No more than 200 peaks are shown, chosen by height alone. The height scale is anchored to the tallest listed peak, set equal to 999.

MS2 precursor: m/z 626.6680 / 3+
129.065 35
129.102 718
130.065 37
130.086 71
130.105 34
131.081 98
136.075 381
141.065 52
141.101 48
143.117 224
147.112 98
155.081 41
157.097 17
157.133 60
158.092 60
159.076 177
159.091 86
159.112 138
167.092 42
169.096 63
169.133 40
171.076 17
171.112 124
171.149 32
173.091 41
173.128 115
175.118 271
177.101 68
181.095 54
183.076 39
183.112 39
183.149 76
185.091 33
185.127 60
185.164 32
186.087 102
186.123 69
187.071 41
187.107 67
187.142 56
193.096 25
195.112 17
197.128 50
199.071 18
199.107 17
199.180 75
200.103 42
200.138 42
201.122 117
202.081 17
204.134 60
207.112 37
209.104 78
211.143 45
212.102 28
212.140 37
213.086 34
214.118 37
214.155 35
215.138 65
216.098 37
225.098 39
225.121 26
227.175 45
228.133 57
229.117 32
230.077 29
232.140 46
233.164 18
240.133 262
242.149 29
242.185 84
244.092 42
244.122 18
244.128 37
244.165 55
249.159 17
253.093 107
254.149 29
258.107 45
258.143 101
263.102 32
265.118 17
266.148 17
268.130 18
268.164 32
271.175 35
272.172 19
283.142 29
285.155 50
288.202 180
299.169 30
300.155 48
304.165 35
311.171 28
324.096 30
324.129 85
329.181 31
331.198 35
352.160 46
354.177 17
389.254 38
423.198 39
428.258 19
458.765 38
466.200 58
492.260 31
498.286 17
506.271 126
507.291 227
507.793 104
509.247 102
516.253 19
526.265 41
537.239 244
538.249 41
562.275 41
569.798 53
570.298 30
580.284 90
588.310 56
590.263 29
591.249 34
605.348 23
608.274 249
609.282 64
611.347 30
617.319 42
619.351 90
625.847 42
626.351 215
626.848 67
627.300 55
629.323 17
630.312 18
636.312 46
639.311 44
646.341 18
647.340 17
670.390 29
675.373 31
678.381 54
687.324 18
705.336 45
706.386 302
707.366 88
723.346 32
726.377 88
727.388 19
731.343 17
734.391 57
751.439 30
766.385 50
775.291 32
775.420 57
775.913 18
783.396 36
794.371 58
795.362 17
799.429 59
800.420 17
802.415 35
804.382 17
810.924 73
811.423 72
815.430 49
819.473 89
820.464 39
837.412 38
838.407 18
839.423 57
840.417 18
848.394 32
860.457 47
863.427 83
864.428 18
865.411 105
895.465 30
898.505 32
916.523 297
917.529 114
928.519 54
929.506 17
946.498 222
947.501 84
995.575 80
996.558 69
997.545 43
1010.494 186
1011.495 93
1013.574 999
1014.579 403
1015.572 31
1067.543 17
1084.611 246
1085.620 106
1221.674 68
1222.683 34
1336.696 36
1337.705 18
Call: ASVANVDHAPPLSIW[Dioxidation]LR, probability 90%
Calculated mass: 1876.9795 Da
Intensity explained: 40%
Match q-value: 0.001
Measured neutral mass: 1876.982 Da
Matched peaks: 1013.57 (y8), 1014.58 (y8 M+1), 706.39 (y5), 916.52 (y7), 175.12 (y1), 240.13 (b3-H2O), 1084.61 (y9), 507.29 (y8++), 288.20 (y2), 159.08 (b2), 506.27 (y3), 917.53 (y7 M+1), 1085.62 (y9 M+1), 865.41 (b9), 507.79 (y8++ M+1), 258.14 (b3), 131.08 (a2), 619.35 (y4), 819.47 (y6), 726.38 (PPLSIW[Dioxidation] internal), 159.09 (immonium W), 324.13 (DHA internal), 995.58 (y8-H2O), 810.92 (y14++), 811.42 (y14++ M+1), 996.56 (y8-NH3), 1221.67 (y10), 158.09 (y1-NH3), 466.20 (NVDH internal), 794.37 (b8), 141.07 (b2-H2O), 285.16 (VAN internal), 766.39 (a8), 860.46 (y15++), 352.16 (VDH internal), 639.31 (b7-H2O), 423.20 (VDHA internal), 458.77 (y7++), 1336.70 (y11), 271.18 (y2-NH3), 802.42 (y14-NH3++), 1222.68 (y10 M+1), 848.39 (b9-NH3), 898.51 (y7-H2O), 329.18 (b4), 895.47 (y16-NH3++), 311.17 (b4-H2O), 1337.71 (y11 M+1), 266.15 (APP internal), 629.32 (PLSIW[Dioxidation] internal), 498.29 (y8-H2O++)

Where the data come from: Sample source (organism): Phaeodactylum tricornutum. Sample details: material: cells. The proteins had been digested by trypsin. Instrument used: Q Exactive Plus.